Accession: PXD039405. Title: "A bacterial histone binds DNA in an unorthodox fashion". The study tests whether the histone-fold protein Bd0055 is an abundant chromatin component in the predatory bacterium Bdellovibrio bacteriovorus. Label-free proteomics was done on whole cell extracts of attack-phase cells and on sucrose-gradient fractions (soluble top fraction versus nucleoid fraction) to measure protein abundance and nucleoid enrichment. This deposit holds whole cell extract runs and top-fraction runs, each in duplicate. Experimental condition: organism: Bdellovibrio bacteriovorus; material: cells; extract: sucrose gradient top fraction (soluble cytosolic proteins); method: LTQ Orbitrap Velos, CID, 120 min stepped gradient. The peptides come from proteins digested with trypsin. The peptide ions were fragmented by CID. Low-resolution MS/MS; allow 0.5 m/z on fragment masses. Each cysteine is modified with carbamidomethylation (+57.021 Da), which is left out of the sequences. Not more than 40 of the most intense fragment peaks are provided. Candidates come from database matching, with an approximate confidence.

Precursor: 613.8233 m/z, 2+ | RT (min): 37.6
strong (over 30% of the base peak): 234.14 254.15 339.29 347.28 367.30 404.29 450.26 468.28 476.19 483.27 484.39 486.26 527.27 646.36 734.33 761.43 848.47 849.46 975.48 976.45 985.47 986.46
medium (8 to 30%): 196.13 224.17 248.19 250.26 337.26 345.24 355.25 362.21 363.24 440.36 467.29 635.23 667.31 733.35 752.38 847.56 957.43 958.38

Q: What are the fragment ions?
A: 234.14 [y2 +SK], 476.19 [y4 +IE], 646.36 [y6 +AV], 761.43 [y7 +D], 848.47 [y8 +S], 985.47 [y9 +H], 345.24 [y3-H2O], 224.17 [b2-H2O], 362.21 [b3-NH3], 635.23 [b6-NH3], 733.35 [b7-H2O], 975.48 [b9-H2O], 849.46 [y8 13C], 986.46 [y9 13C]

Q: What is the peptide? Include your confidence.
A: QIHSDAVIESK
Confidence in the match: confident

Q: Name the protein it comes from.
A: Purine nucleoside phosphorylase (Bd3792, Q6MGX7, Bdellovibrio bacteriovorus), residues 45 to 55.

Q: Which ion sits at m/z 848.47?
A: The annotation at m/z 848.47 is y8, which stands for the last 8 residues (SDAVIESK), charge 1+.